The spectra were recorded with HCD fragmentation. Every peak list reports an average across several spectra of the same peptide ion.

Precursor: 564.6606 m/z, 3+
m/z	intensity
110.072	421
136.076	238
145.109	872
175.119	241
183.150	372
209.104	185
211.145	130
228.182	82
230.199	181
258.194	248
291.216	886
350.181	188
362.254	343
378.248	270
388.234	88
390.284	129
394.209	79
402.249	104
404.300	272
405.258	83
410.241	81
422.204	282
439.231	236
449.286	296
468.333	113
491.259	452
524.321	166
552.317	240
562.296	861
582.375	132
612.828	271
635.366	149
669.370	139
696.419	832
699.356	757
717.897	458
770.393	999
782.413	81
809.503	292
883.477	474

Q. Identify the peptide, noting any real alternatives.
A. (itraq4)-IPIGGNIIAHASQTR (firm)

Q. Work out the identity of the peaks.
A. y(7) (770.393), cleaved tag (145.109), y(5) (562.296), b(6) (696.419), y(6) (699.356), y(8) (883.477), y(14)^2 (717.897), y(4) (491.259), imm. H (110.072), int(PI-CO) (183.150), b(7) (809.503), y(12)^2 (612.828), b(1) (258.194), y(1) (175.119), int(PIGGNI) (552.317), int(PIGGN) (439.231), y(6)^2 (350.181), int(AH) (209.104), a(1) (230.199), y(13)^2 (669.370), b(5) (582.375), int(PI) (211.145), b(3) (468.333)

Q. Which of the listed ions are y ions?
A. y1, y4, y5, y6, y7, y8, y12, y13 and y14.

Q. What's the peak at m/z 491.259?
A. m/z 491.259 = y(4); the last 4 residues (SQTR), charge 1+.